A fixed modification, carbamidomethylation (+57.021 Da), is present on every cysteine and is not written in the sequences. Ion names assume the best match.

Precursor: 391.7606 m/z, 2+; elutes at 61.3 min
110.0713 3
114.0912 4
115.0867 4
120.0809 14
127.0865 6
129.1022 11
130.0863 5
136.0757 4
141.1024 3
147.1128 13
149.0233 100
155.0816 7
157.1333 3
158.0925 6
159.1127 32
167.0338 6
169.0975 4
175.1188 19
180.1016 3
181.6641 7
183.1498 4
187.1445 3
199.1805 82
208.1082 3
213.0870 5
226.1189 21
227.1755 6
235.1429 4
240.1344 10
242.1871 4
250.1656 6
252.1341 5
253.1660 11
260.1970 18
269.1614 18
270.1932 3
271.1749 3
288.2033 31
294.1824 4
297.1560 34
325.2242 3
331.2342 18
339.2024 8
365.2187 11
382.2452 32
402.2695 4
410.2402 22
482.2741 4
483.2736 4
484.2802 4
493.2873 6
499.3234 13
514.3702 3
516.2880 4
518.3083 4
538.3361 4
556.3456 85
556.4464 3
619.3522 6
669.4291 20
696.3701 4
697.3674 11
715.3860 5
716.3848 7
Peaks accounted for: 147.1128 [y1 +K] | 260.1970 [y2 +L] | 331.2342 [y3 +A] | 402.2695 [y4 +A] | 499.3234 [y5 +P] | 250.1656 [y5(2+)] | 556.3456 [y6 +G] | 669.4291 [y7 +I] | 227.1755 [b2 +LI] | 129.1022 [y1-18] | 130.0863 [y1-17] | 242.1871 [y2-18] | 199.1805 [a2] | 226.1189 [GPA internal] | 240.1344 [PAA internal] | 297.1560 [GPAA internal] | 339.2024 [IGPA internal]
Best candidate: LIGPAALK (confidence 99%)
Matched intensity: 44%
Backbone bonds with an ion: 7 of 7
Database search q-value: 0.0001
Protein match: Probable enoyl-CoA hydratase EchA18 (Enoyl hydrase) (Unsaturated acyl-CoA hydratase) (Crotonase) (echA18, O50402)
Protein positions: 189-196
Neutral mass: 781.507 Da
Order taken from the database: none

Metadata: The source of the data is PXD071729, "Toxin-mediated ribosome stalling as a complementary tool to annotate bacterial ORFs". Sample origin: Mycobacterium tuberculosis H37Rv. Enzyme: trypsin. Tandem mass spectra were obtained on Orbitrap Eclipse.